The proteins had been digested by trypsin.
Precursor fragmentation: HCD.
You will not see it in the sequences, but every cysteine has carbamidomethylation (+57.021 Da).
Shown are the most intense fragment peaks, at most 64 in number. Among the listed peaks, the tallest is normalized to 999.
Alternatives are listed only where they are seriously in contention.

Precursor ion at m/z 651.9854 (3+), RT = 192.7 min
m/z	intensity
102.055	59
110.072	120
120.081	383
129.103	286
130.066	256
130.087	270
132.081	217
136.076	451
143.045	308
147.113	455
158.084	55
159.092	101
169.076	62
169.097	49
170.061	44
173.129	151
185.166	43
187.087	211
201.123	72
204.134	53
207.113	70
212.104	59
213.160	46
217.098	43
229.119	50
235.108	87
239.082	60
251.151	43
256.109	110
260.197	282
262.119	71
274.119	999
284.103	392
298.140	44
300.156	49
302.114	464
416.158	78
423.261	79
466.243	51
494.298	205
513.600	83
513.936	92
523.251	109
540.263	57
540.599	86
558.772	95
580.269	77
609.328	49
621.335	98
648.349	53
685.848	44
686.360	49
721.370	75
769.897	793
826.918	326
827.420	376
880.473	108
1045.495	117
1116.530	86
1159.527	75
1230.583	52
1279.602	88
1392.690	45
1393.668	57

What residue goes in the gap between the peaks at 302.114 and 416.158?
Observed 114.044, residue mass 114.043, matched to asparagine (N).

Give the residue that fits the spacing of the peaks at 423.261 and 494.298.
The gap equals 71.037 and corresponds to alanine (A), which has a residue mass of 71.037.

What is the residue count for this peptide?
The peptide is 16 residues long.

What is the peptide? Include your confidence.
DWNPAETRDFIDAYLK
Chance of being right: 0.99

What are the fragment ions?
[(147.113, "y1"), (260.197, "y2"), (423.261, "y3"), (494.298, "y4"), (609.328, "y5"), (621.335, "y10++"), (685.848, "y11++"), (721.370, "y12++"), (769.897, "y13++"), (513.600, "y13+++"), (826.918, "y14++"), (302.114, "b2"), (416.158, "b3"), (129.103, "y1-H2O"), (130.087, "y1-NH3"), (284.103, "b2-H2O"), (274.119, "a2"), (169.097, "internal-PA"), (201.123, "internal-ID-CO"), (207.113, "internal-AY-CO"), (212.104, "internal-NP"), (229.119, "internal-ID"), (235.108, "internal-AY"), (298.140, "internal-PAE"), (300.156, "internal-IDA"), (102.055, "immonium E"), (120.081, "immonium F"), (136.076, "immonium Y"), (159.092, "immonium W"), (513.936, "y13+++ 13C"), (827.420, "y14++ 13C")]